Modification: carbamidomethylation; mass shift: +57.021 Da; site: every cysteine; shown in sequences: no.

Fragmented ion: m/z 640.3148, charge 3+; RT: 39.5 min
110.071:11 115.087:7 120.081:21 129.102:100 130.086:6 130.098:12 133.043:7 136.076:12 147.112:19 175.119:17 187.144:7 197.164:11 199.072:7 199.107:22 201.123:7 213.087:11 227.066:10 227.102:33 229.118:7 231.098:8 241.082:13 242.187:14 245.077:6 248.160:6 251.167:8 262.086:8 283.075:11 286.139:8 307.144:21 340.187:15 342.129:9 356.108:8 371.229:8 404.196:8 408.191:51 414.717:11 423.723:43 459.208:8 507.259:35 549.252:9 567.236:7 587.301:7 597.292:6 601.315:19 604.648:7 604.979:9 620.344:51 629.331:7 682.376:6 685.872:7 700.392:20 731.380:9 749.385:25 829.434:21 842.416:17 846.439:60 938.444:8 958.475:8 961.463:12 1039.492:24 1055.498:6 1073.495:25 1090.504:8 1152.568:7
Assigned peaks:
129.102,y_1-18
846.439,y_7
408.191,y_3
620.344,y_5
423.723,y_7^2
507.259,y_4
227.102,int PE
749.385,y_6
1073.495,b_9
199.107,int PE-28
829.434,b_7
307.144,y_2
700.392,b_6
147.112,y_1
601.315,b_5
340.187,int PEL
242.187,b_2
961.463,y_8
414.717,y_7-18^2
213.087,int DP
227.066,int ED-18
342.129,int EDP
731.380,y_6-18
262.086,int TC
459.208,int ETEV
371.229,b_3
231.098,int ET
958.475,b_8
1090.504,y_9
201.123,int VT
133.043,immonium C(cam)
229.118,int EV
1055.498,b_9-18
130.086,y_1-17
245.077,int ED
682.376,b_6-18
Rank 1: LKETEVEEDPELVTCK 0.99
Modified residues: only the fixed ones; Precursor mass error: -0.8 ppm; Backbone bonds with an ion: 13 of 15; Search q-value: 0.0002; Order not shown by the fragments: L1-K2, T4-E5

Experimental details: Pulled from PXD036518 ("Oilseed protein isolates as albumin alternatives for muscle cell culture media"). Experimental condition: organism: Glycine max; material: soybean protein isolate; extract: alkaline extraction, acid precipitation, soluble at pH 7.2, ultrafiltration 3 kDa. Cleavage enzyme: trypsin. Spectra from Orbitrap Exploris 480, fragmentation method HCD.